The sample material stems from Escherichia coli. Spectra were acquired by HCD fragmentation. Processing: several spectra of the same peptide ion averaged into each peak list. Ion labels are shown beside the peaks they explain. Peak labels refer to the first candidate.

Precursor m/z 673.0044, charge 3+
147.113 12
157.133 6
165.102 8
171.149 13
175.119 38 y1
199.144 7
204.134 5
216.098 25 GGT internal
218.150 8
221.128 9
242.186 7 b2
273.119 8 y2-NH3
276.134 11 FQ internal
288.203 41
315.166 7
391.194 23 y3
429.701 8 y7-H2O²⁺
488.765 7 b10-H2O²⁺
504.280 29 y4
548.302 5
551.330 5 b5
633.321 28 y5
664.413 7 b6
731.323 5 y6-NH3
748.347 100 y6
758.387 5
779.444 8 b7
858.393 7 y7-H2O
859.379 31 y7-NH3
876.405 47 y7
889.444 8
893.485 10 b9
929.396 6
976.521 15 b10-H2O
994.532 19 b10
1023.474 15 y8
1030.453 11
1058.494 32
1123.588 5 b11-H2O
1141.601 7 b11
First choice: IKHTAIDGGTFQN(+0.98)EITDR (almost certain, 99%)
Mods: deamidation on N13
Molecular formula: C86H137N25O31
Monoisotopic mass: 2015.9912 Da
Order taken from the database: I1-K2, H3-A5, T16-D17